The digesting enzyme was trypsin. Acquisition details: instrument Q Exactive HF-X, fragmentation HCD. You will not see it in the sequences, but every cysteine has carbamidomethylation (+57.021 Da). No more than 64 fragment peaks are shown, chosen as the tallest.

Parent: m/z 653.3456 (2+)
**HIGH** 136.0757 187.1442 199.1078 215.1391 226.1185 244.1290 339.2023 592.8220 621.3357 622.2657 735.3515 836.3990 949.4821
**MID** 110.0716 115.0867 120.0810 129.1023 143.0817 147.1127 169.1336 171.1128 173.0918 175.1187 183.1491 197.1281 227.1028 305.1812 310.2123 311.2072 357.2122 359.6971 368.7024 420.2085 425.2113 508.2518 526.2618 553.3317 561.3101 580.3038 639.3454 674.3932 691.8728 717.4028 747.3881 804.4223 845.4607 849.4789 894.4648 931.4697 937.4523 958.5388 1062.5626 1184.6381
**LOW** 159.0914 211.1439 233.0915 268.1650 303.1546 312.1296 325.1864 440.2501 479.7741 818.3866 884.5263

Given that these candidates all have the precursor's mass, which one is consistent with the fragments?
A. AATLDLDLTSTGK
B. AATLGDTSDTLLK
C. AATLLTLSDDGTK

Pick C, AATLLTLSDDGTK. Matched b and y ions: 7 for A, 6 for B and 11 for C.

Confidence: confident, 99%
Fragment assignments: {"115.0867": "a2", "129.1023": "y1-H2O", "143.0817": "b2", "147.1127": "y1", "226.1185": "b3-H2O", "244.1290": "b3", "305.1812": "y3", "339.2023": "b4-H2O", "357.2122": "b4", "420.2085": "y4", "553.3317": "b6-H2O", "622.2657": "y6", "735.3515": "y7", "818.3866": "y8-H2O", "836.3990": "y8", "931.4697": "y9-H2O", "949.4821": "y9", "1062.5626": "y10"}